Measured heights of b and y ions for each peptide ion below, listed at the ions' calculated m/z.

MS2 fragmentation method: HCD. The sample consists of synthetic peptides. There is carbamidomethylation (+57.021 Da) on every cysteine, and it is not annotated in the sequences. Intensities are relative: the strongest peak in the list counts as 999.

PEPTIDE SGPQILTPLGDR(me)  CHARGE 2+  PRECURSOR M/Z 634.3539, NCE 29
189.1346 80 y1
242.1135 30 b3
361.1830 30 y3
370.1721 270 b4
474.2671 20 y4
483.2562 240 b5
562.3271 350 y10^2+
571.3198 500 y5
590.8379 10 y11^2+
596.3402 80 b6
672.3675 599 y6
697.3879 50 b7
785.4516 999 y7
898.5356 330 y8
1026.5942 60 y9

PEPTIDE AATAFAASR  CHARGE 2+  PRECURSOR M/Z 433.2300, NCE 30
143.0815 160 b2
175.1190 100 y1
244.1292 140 b3
262.1510 50 y2
276.1505 90 y5^2+
311.6690 20 y6^2+
315.1663 30 b4
333.1881 180 y3
362.1928 20 y7^2+
404.2252 529 y4
462.2347 10 b5
533.2719 20 b6
551.2936 999 y5
622.3307 420 y6
723.3784 350 y7
794.4155 20 y8

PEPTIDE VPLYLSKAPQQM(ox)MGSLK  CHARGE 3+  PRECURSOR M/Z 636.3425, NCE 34
147.1128 460 y1
197.1284 559 b2
260.1969 160 y2
310.2125 140 b3
347.2289 60 y3
404.2504 160 y4
473.2758 70 b4
518.2517 360 y9^2+
535.2908 130 y5
553.7703 110 y10^2+
617.8177 120 y11^2+
661.3338 410 y12^2+
682.3262 180 y6
686.8683 50 b12^2+
717.8758 380 y13^2+
752.3885 40 b13^2+
799.4075 699 y14^2+
810.3848 160 y7
855.9495 240 y15^2+
904.4759 310 y16^2+
938.4434 60 y8
1035.4962 999 y9
1106.5333 370 y10
1234.6283 60 y11
1321.6603 130 y12

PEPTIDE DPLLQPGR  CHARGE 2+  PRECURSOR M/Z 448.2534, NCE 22
175.1190 25 y1
213.0870 215 b2
326.1711 759 b3
329.1932 683 y3
342.2136 76 y6^2+
390.7400 266 y7^2+
439.2551 455 b4
457.2518 999 y4
567.3137 215 b5
570.3358 822 y5
683.4199 303 y6

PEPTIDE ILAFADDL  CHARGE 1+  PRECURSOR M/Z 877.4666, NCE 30
227.1754 659 b2
247.1288 140 y2
298.2125 999 b3
362.1558 60 y3
433.1929 120 y4
445.2809 130 b4
580.2613 140 y5
651.2985 60 y6
746.3719 80 b7

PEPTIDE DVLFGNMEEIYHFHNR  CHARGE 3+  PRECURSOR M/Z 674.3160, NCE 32
175.1190 230 y1
215.1026 999 b2
289.1619 160 y2
328.1867 310 b3
355.6777 60 y5^2+
426.2208 260 y3
493.7514 70 y7^2+
558.2727 60 y8^2+
573.2892 420 y4
622.7940 170 y9^2+
646.3195 50 b6
688.3142 210 y10^2+
710.3481 500 y5
745.3357 150 y11^2+
773.8464 879 y12^2+
847.3806 819 y13^2+
873.4114 549 y6
903.9227 300 y14^2+
986.4955 220 y7
1115.5381 210 y8
1244.5807 150 y9
1375.6212 50 y10

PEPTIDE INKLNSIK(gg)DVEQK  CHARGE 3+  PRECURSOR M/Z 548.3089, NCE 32
147.1128 240 y1
228.1343 230 b2
275.1714 270 y2
356.2292 250 b3
404.2140 200 y3
430.7272 210 y6^2+
469.3133 100 b4
487.2693 150 y7^2+
503.2824 340 y4
583.3562 50 b5
618.3093 769 y5
644.3488 100 y10^2+
670.3882 350 b6
708.3963 609 y11^2+
765.4177 999 y12^2+
783.4723 110 b7
860.4472 899 y6
973.5313 80 y7
1060.5634 160 y8
1174.6062 300 y9
1287.6903 150 y10

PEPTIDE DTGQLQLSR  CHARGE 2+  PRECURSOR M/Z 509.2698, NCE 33
175.1190 190 y1
217.0819 420 b2
252.1505 10 y4^2+
262.1510 320 y2
274.1034 10 b3
308.6925 20 y5^2+
375.2350 400 y3
402.1619 130 b4
503.2936 749 y4
515.2460 60 b5
616.3777 999 y5
744.4363 210 y6
756.3887 10 b7
801.4577 899 y7

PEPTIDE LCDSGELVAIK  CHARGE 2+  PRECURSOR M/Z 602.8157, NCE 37
147.1128 699 y1
260.1969 390 y2
274.1220 400 b2
331.2340 999 y3
430.3024 500 y4
476.1810 20 b4
543.3865 320 y5
546.2737 50 y10^2+
662.2450 220 b6
672.4291 90 y6
729.4505 370 y7
775.3291 50 b7
816.4825 619 y8
931.5095 949 y9
945.4346 20 b9
1091.5402 280 y10

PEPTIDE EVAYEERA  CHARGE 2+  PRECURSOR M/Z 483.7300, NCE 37
229.1183 120 b2
246.1561 130 y2
300.1554 10 b3
334.1559 40 y5^2+
375.1987 480 y3
504.2412 719 y4
667.3046 819 y5
721.3039 30 b6
738.3417 999 y6
837.4101 30 y7

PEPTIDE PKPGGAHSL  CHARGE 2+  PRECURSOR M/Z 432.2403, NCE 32
110.0706 100 imm H
132.1019 50 y1
219.1339 50 y2
226.1550 350 b2
319.6665 120 y7^2+
356.1928 180 y3
366.6930 20 b8^2+
383.7140 50 y8^2+
427.2299 20 y4
484.2514 50 y5
541.2729 110 y6
638.3256 999 y7
766.4206 20 y8

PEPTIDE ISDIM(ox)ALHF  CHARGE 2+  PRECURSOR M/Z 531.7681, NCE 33
166.0863 260 y1
201.1234 390 b2
303.1452 999 y2
316.1503 210 b3
374.1965 50 y6^2+
416.2292 180 y3
429.2344 30 b4
449.2286 20 b8^2+
487.2664 230 y4
634.3018 390 y5
647.3069 100 b6
747.3858 210 y6
862.4128 370 y7
949.4448 809 y8

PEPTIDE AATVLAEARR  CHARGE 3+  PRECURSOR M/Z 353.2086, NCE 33
143.0815 160 b2
175.1190 999 y1
201.6322 140 y3^2+
266.1535 40 y4^2+
301.6721 110 y5^2+
358.2141 639 y6^2+
402.2572 110 y3
407.7483 270 y7^2+
458.2722 280 y8^2+
493.7907 140 y9^2+
531.2997 80 y4
602.3369 200 y5
715.4210 120 y6

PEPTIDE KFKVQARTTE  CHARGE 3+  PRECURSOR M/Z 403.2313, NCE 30
148.0604 428 y1
249.1081 71 y2
276.1707 405 b2
402.7141 36 y7^2+
466.7616 488 y8^2+
506.2569 143 y4
530.8167 36 b9^2+
540.2958 999 y9^2+
577.2940 559 y5
705.3526 595 y6
804.4210 868 y7
932.5160 71 y8